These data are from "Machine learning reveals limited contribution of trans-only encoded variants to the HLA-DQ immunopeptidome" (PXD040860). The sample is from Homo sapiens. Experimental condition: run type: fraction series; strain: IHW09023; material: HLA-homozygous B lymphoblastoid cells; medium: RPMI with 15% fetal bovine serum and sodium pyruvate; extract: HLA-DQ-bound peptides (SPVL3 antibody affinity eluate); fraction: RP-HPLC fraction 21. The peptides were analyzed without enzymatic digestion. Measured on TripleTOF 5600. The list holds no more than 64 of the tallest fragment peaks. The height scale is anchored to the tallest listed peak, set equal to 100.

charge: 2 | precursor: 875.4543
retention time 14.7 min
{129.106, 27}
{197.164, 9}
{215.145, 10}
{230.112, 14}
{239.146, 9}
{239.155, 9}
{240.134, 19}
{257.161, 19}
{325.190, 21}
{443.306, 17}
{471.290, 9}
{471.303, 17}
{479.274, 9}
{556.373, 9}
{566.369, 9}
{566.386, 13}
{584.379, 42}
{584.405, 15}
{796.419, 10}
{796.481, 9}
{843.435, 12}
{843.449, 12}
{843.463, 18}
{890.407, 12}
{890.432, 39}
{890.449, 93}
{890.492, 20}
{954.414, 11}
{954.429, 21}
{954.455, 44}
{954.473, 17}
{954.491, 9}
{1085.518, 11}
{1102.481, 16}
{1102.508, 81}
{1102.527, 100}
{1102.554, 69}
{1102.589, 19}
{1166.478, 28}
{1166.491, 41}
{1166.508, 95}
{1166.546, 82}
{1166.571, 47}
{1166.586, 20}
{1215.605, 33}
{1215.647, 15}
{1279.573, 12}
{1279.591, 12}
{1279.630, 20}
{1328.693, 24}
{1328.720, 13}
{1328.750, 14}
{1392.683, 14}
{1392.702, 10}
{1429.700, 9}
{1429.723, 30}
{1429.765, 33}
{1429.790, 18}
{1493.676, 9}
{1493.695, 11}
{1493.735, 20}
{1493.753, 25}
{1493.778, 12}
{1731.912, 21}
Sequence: KQTIIPDYRNM(+15.99)IGQG (90%)
Molecular formula: C75H124N22O24S
Error: +3.5 ppm
Matched intensity: 35%
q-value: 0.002
Observed mass: 1748.894 Da
Annotated peaks:
b2-H2O+ 239.146
b2-NH3+ 240.134
b2+ 257.161
b4+ 471.290
b5-H2O+ 566.369
b5+ 584.379
parent-CH4SO++ 843.449
y8-CH4SO+ 890.449
y8+ 954.455
y10-CH4SO+ 1102.527
y10+ 1166.508
y11-CH4SO+ 1215.605
y11+ 1279.591
y12-CH4SO+ 1328.693
y12+ 1392.702
y13+ 1493.735